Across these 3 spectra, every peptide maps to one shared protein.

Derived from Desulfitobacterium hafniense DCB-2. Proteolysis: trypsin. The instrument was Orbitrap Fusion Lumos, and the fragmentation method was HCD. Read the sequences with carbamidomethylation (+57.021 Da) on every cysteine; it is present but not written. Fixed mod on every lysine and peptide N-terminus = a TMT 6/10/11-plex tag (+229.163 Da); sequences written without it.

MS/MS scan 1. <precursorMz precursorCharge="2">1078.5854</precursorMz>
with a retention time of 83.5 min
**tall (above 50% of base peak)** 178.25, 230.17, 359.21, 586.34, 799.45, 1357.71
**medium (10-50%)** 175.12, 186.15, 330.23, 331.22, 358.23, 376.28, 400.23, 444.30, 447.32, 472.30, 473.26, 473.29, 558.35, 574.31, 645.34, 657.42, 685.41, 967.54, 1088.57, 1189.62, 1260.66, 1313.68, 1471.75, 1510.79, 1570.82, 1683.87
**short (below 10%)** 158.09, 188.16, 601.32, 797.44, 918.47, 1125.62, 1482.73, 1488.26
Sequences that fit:
- ELNVNPATGLTSQEVQAR (prob. 99%)
Peaks accounted for: 175.12 -> y1+, 473.29 -> y4+, 918.47 -> y8+, 1088.57 -> y10+, 1189.62 -> y11+, 1260.66 -> y12+, 1357.71 -> y13+, 1471.75 -> y14+, 1570.82 -> y15+, 359.21 -> b1+, 472.30 -> b2+, 586.34 -> b3+, 685.41 -> b4+, 799.45 -> b5+, 967.54 -> b7+, 1125.62 -> b9+, 1683.87 -> b14+, 158.09 -> y1-NH3+, 331.22 -> a1+, 444.30 -> a2+, 558.35 -> a3+, 657.42 -> a4+, 230.17 -> intact tag

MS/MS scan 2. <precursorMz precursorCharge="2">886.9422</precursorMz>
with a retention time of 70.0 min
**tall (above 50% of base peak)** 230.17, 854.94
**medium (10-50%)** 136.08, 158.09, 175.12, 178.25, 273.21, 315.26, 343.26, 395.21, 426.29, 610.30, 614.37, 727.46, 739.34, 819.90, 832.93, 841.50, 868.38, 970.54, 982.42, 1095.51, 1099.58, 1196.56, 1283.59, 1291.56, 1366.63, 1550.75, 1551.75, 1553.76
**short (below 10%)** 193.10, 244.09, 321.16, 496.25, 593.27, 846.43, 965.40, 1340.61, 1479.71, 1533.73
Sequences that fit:
- LM(ox)STLNEENTGYR (prob. 99%)
Peaks accounted for: 175.12 -> y1+, 395.21 -> y3+, 496.25 -> y4+, 610.30 -> y5+, 739.34 -> y6+, 868.38 -> y7+, 982.42 -> y8+, 1095.51 -> y9+, 1196.56 -> y10+, 1283.59 -> y11+, 343.26 -> b1+, 158.09 -> y1-NH3+, 321.16 -> y2-NH3+, 593.27 -> y5-NH3+, 965.40 -> y8-NH3+, 1366.63 -> y12-CH4SO+, 426.29 -> b2-CH4SO+, 614.37 -> b4-CH4SO+, 727.46 -> b5-CH4SO+, 841.50 -> b6-CH4SO+, 970.54 -> b7-CH4SO+, 1099.58 -> b8-CH4SO+, 315.26 -> a1+, 854.94 -> parent-CH4SO++, 136.08 -> imm(Y), 230.17 -> intact tag

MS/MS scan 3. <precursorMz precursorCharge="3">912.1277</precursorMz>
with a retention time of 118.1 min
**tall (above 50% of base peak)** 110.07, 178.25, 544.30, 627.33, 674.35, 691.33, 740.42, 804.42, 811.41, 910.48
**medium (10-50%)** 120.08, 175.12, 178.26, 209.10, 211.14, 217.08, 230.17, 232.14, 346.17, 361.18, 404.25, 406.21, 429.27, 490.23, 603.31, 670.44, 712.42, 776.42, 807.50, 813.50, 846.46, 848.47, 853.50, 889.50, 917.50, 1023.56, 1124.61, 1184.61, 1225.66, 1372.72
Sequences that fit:
- GAADM(ox)ILTDDNFTTIVHAIEEGR (prob. 99%)
Peaks accounted for: 175.12 -> y1+, 232.14 -> y2+, 361.18 -> y3+, 490.23 -> y4+, 603.31 -> y5+, 674.35 -> y6+, 811.41 -> y7+, 406.21 -> y7++, 910.48 -> y8+, 1023.56 -> y9+, 1124.61 -> y10+, 1225.66 -> y11+, 1372.72 -> y12+, 429.27 -> b3+, 544.30 -> b4+, 691.33 -> b5+, 804.42 -> b6+, 917.50 -> b7+, 627.33 -> b5-CH4SO+, 740.42 -> b6-CH4SO+, 853.50 -> b7-CH4SO+, 1184.61 -> b10-CH4SO+, 776.42 -> a6+, 889.50 -> a7+, 209.10 -> internal-HA, 217.08 -> internal-TD, 110.07 -> imm(H), 120.08 -> imm(F), 230.17 -> intact tag

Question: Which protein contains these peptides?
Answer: P-type Ca(2+) transporter (Dhaf_2380, B8FTH5).

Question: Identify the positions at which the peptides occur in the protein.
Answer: ELNVNPATGLTSQEVQAR (13-30), LMSTLNEENTGYR (424-436), GAADMILTDDNFTTIVHAIEEGR (640-662).

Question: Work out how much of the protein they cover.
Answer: The peptides cover 54 of the 882 residues, i.e. 6%.